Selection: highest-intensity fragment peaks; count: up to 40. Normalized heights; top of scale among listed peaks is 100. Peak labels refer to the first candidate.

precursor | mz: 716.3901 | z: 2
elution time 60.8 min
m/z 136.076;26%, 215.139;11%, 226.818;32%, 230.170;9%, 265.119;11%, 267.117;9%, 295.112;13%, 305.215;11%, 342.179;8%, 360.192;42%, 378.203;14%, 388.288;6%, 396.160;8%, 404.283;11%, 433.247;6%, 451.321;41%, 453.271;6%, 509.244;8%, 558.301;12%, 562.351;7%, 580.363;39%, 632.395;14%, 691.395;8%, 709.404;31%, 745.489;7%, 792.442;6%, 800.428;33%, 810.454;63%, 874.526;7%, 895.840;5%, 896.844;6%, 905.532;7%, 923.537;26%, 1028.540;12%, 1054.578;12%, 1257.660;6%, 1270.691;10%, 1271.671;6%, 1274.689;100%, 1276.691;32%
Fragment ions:
* 810.454 = y4
* 360.192 = b3-H2O
* 451.321 = y1
* 580.363 = y2
* 709.404 = y3
* 923.537 = y5
* 136.076 = Y immonium
* 378.203 = b3
* 295.112 = int(YM)
* 1054.578 = y6
* 265.119 = int(TY)
* 215.139 = b2
* 305.215 = cleaved tag
* 267.117 = int(YM-CO)
* 691.395 = y3-H2O
* 509.244 = b4
* 396.160 = int(TYM)
* 562.351 = y2-H2O
* 905.532 = y5-H2O
* 792.442 = y4-H2O
* 453.271 = y5-H2O++
Sequence: LTYMLTEEK(tmtpro), probability 90%; else LTYMITEEK(tmtpro), probability 5%
Mass alone cannot separate the I and L versions.
Chemical formula: C58[13C]7H107N11[15N]2O20S; Theoretical neutral mass: 1430.7652 Da; Precursor mass error: +0.3 ppm; Backbone bonds with an ion: 7 of 8; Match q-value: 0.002; Protein: Trigger factor (tig, Q6MH01); Location: 405-413; Measured neutral mass: 1430.766 Da; Order not fixed by the main ion series: L1-T2

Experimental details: Protease for the digest: trypsin. For these measurements the instrument was Orbitrap Fusion Lumos.